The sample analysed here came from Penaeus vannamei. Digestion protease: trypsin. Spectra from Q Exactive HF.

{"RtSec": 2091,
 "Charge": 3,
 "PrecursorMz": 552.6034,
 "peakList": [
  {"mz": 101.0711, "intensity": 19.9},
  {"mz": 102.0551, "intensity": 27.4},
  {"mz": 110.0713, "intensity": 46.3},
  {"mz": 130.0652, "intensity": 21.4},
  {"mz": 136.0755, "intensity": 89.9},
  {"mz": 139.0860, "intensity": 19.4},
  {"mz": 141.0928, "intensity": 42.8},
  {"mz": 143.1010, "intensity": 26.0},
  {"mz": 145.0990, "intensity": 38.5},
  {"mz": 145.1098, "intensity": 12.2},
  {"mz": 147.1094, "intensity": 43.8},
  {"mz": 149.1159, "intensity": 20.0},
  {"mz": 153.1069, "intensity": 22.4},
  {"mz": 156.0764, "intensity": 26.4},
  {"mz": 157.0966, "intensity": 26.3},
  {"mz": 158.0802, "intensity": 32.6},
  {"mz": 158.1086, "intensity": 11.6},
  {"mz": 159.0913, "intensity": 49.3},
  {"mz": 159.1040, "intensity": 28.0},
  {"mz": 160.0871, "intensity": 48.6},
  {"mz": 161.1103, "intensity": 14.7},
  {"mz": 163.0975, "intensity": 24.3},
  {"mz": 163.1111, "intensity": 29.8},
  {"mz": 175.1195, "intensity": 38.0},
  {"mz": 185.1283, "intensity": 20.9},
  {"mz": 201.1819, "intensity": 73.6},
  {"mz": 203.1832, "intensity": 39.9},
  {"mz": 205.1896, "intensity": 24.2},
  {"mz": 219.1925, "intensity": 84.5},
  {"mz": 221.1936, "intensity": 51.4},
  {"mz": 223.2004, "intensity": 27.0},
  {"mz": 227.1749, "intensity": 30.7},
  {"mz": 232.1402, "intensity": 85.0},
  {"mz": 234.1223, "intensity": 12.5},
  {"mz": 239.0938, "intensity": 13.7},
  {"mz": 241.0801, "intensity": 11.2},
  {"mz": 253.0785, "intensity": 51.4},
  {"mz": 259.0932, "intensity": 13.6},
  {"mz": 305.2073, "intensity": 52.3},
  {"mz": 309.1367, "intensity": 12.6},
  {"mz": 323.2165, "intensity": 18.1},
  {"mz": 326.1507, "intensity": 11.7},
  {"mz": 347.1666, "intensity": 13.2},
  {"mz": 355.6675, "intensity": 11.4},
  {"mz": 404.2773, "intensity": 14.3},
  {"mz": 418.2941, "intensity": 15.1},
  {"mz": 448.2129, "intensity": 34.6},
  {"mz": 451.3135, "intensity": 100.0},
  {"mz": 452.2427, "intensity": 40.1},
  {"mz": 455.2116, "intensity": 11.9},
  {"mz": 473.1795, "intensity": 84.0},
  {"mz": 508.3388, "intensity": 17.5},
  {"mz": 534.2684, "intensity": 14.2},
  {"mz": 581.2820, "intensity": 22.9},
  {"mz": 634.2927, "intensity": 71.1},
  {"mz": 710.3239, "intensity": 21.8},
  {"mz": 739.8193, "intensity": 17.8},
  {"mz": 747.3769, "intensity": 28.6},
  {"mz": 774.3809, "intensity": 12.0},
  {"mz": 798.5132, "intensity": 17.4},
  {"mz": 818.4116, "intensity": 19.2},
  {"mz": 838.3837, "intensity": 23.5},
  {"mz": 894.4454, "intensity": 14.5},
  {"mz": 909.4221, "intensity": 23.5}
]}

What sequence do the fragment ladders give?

Precursor at m/z 552.6034 and 3+, hence neutral mass 1654.788 Da.

y series read C-terminus first; origin at water plus a proton (19.018):
y1 175.1195: +156.1017 = R
y2 232.1402: +57.0207 = G
y3 347.1666: +115.0264 = D
y4 448.2129: +101.0463 = T
y5 634.2927: +186.0798 = W
y6 747.3769: +113.0842 = L/I
y7 818.4116: +71.0347 = A
Spacing between the final y ion and MH+: 837.38 = a gap, not read here

From a start of one proton (1.007), the b ions read from the N-terminal end:
b1 452.2427: +451.2354 = M(+15.99) with the terminal +304.21
b2 581.2820: +129.0393 = E
b3 710.3239: +129.0419 = E
b4 838.3837: +128.0598 = Q
b5 909.4221: +71.0384 = A

The peptide assignment is (itraq8)-M(ox)EEQALWTDGR, for which the calculated mass is 1654.793 Da. Telling L from I takes more than these masses.

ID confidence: 99%
Assigned peaks: 101.0711 imm(Q), 102.0551 imm(E), 159.0913 imm(W), 175.1195 y1, 232.1402 y2, 309.1367 y5-NH3++, 347.1666 y3, 448.2129 y4, 452.2427 b1, 581.2820 b2, 634.2927 y5, 710.3239 b3, 747.3769 y6, 818.4116 y7, 838.3837 b4, 909.4221 b5